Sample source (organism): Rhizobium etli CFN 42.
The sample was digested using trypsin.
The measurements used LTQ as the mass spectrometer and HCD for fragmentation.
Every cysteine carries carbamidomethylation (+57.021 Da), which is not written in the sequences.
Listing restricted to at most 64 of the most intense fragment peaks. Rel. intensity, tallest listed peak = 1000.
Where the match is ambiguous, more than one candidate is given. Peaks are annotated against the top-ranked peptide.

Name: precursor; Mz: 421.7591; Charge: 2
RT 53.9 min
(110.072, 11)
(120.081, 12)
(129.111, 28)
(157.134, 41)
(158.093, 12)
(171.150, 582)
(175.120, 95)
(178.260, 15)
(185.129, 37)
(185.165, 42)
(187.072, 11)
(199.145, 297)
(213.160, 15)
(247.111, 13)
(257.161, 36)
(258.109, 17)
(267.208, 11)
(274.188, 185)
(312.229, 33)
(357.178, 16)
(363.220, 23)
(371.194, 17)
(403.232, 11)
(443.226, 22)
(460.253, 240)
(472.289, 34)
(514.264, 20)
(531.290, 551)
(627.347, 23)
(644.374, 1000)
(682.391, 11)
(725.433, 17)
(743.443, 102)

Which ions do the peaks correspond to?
{"644.374": "y6", "171.150": "a2", "531.290": "y5", "199.145": "b2", "460.253": "y4", "274.188": "y2", "743.443": "y7", "175.120": "y1", "185.165": "int(VI-CO)", "157.134": "int(IA-CO)", "185.129": "int(IA)", "257.161": "y2-NH3", "312.229": "b3", "627.347": "y6-NH3", "363.220": "y7-H2O++", "443.226": "y4-NH3", "514.264": "y5-NH3", "371.194": "int(IAGE)", "258.109": "int(AGE)", "725.433": "y7-H2O", "357.178": "int(AGEV)", "213.160": "int(VI)", "158.093": "y1-NH3", "187.072": "int(GE)", "403.232": "y3"}

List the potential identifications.
  VVIAGEVR, probability 0.99

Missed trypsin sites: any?
No missed sites.

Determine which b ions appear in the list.
b2 and b3.

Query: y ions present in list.
y1, y2, y3, y4, y5, y6 and y7.